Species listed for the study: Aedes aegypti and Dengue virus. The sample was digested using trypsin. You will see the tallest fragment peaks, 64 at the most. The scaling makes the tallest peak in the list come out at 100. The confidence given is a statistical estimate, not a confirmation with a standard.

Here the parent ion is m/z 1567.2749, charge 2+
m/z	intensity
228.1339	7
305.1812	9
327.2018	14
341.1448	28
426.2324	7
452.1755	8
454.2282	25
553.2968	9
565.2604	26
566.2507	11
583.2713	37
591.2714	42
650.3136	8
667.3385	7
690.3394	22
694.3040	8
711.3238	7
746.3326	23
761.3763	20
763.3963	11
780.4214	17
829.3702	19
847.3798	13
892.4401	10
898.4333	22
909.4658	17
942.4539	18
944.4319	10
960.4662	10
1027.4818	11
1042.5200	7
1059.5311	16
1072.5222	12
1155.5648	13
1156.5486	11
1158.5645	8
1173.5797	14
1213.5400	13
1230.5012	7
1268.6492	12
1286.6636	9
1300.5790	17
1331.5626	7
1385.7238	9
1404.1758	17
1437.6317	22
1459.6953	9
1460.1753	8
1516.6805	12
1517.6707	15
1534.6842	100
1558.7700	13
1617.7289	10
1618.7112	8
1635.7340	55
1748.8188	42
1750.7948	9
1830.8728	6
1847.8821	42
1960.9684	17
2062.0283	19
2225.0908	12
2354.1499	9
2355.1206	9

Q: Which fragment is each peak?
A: 228.1339: int. VQ, 305.1812: y3, 327.2018: b3, 341.1448: int. PEN, 454.2282: int. VQPE, 553.2968: b5, 583.2713: int. PENLE, 591.2714: y6, 650.3136: b6-NH3, 667.3385: b6, 690.3394: y7, 746.3326: int. PENLEY, 761.3763: y8, 763.3963: b7-NH3, 780.4214: b7, 892.4401: b8-NH3, 898.4333: y9, 909.4658: b8, 1027.4818: y10, 1072.5222: b9, 1155.5648: b10-H2O, 1156.5486: b10-NH3, 1173.5797: b10, 1213.5400: y12, 1268.6492: b11-H2O, 1286.6636: b11, 1300.5790: y13, 1385.7238: b12, 1404.1758: y26^2, 1437.6317: y14, 1459.6953: y27-NH3^2, 1516.6805: y15-H2O, 1517.6707: y15-NH3, 1534.6842: y15, 1558.7700: p-NH3^2, 1617.7289: y16-H2O, 1618.7112: y16-NH3, 1635.7340: y16, 1748.8188: y17, 1830.8728: y18-NH3, 1847.8821: y18, 1960.9684: y19, 2062.0283: y20, 2225.0908: y21

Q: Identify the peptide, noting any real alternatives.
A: VVQPENLEYTIVITPHSGEEHAVGNDTGK (0.99)